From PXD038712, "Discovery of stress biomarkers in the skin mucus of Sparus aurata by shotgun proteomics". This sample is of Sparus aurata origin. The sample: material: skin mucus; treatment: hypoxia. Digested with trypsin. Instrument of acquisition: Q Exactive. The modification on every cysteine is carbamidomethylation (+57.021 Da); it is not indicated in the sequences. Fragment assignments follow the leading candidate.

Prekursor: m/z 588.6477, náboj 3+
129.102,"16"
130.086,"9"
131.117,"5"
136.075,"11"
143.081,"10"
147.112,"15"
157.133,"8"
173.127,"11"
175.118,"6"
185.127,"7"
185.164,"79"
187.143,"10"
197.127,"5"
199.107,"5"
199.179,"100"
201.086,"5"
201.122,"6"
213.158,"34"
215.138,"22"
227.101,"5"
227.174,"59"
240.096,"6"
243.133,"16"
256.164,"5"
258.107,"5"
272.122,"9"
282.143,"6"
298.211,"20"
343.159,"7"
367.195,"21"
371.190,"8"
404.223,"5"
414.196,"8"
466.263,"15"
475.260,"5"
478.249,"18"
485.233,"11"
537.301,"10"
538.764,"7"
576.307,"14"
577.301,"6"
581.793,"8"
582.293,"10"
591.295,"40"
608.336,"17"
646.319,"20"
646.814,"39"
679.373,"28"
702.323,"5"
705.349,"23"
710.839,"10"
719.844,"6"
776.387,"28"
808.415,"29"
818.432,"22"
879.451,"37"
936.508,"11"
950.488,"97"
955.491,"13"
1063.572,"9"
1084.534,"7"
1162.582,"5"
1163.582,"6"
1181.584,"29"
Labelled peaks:
y1 +R	175.118
y4 +ATG	404.223
y5 +A	475.260
y6 +T	576.307
y7 +E	705.349
y8 +L	818.432
y9 +H	955.491
y9(2+)	478.249
y10 +E	1084.534
y11 +P	1181.584
y11(2+)	591.295
y13(2+) +EQ	719.844
y14(2+) +L	776.387
b2 +LV	213.158
y11-H2O	1163.582
y11-H2O(2+)	582.293
y12-H2O(2+)	646.319
y12-NH3(2+)	646.814
y13-H2O(2+)	710.839
a2	185.164
int LEQ	371.190
Best candidate: LVLEQPEHLETAATGR
Confidence in the match: very high
Modified residues: none
Monoisotopic mass: 1762.9214 Da
Matched intensity: 37%
Cleavages seen: 11 of 15
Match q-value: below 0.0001
Protein: Biotinidase (BTD, A0A671TH32)
Residues: 418-433
Taxon: Sparus aurata
Precursor neutral mass: 1762.921 Da
Order not fixed by the main ion series: L1-V2, E4-Q5, A13-G15
Likely interfering peptide: LLAAEAAAVGYK (2+, m/z 588.84): y1 147.112, b2 227.174, b3 298.211, y3 367.195, y4 466.263, y5 537.301, y6 608.336, y7 679.373, y8 808.415, y9 879.451, y10 950.488, y11 1063.572